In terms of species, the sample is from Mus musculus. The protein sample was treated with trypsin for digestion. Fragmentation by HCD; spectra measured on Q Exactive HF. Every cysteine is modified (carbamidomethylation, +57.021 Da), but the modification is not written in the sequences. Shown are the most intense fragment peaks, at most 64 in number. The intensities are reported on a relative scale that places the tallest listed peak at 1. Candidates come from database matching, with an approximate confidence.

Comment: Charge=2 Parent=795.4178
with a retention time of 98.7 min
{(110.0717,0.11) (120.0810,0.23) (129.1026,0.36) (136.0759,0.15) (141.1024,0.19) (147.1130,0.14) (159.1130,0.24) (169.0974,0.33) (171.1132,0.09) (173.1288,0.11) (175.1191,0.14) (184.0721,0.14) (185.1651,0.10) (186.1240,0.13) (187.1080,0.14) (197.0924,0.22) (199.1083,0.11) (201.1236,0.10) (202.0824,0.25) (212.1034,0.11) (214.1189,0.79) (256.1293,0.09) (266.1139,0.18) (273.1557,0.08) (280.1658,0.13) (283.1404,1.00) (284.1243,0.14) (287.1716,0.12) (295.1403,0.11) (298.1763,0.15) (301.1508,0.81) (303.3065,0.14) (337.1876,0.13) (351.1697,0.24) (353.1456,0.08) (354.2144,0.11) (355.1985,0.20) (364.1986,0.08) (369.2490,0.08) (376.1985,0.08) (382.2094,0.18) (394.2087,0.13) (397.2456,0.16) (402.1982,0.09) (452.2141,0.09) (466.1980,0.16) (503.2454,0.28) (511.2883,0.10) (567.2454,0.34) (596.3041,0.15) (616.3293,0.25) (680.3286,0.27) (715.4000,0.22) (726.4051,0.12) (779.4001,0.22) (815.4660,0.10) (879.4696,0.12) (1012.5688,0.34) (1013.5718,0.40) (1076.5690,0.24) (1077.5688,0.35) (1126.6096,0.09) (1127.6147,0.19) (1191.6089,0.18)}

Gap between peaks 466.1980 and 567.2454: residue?
The separation is 101.0474, consistent with threonine (T) at residue mass 101.0477.

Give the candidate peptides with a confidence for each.
VNSVNPTVVLTDM[Oxidation]GK
Reliability: 99%

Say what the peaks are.
283.14 → b3-H2O
301.15 → b3
214.12 → b2
1013.57 → y10-CH4SO isotope
129.10 → y1-H2O
1012.57 → y10-CH4SO
567.25 → y5
503.25 → y5-CH4SO
680.33 → y6
616.33 → y6-CH4SO
1076.57 → y10
351.17 → y3
779.40 → y7
715.40 → y7-CH4SO
197.09 → b2-NH3
382.21 → b4-H2O
466.20 → y4
397.25 → int PTVV
298.18 → int PTV
187.11 → y2-NH3
284.12 → b3-NH3
147.11 → y1
186.12 → a2
280.17 → int PTV-H2O
287.17 → y3-CH4SO
1126.61 → y11-CH4SO
402.20 → y4-CH4SO
273.16 → a3

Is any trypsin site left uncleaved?
None present.